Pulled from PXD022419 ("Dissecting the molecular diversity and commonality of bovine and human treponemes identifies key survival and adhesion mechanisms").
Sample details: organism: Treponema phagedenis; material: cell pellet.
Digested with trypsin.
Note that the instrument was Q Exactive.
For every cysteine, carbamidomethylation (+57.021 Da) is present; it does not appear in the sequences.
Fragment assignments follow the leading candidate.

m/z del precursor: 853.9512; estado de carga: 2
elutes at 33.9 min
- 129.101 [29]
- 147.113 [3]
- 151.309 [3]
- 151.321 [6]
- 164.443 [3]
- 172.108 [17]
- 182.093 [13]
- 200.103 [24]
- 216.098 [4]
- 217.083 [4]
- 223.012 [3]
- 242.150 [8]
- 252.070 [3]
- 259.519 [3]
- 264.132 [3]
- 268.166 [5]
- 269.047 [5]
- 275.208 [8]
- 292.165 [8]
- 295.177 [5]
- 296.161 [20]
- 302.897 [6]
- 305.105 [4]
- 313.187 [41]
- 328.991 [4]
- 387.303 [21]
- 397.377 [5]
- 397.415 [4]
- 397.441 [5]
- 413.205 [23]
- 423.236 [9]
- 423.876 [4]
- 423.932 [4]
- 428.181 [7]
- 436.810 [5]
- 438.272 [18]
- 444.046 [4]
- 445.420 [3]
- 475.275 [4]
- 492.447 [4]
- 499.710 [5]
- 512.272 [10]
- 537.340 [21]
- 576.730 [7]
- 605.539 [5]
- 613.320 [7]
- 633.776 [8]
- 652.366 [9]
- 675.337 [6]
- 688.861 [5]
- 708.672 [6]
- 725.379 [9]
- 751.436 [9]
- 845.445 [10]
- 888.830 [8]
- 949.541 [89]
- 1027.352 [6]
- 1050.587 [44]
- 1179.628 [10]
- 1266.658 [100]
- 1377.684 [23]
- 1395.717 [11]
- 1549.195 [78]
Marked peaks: 147.113 = y1, 275.208 = y2, 438.272 = y3, 537.340 = y4, 652.366 = y5, 751.436 = y6, 949.541 = y8, 475.275 = y8++, 1050.587 = y9, 1179.628 = y10, 1266.658 = y11, 200.103 = b2, 313.187 = b3, 129.101 = y1-H2O, 1377.684 = y12-NH3, 688.861 = y12-H2O++, 182.093 = b2-H2O, 295.177 = b3-H2O, 296.161 = b3-NH3, 423.236 = b4-H2O, 172.108 = a2, 845.445 = prec-NH3++, 216.098 = QS internal, 217.083 = SE internal, 242.150 = IQ internal, 292.165 = YK internal, 413.205 = PTVD internal, 512.272 = PTVDV internal, 675.337 = PTVDVY internal
Putative IDs:
- QAIQSETPTVDVYKK [near certain, 99%]
Molecular formula: C75H123N19O26; Calculated mass: 1705.8887 Da; Share of listed intensity explained: 68%; Bonds covered: 12 of 14; From protein: Cache domain protein (TPHV1_210084, A0A0B7GYV9); Order not fixed by the main ion series: Q1-A2, P8-T9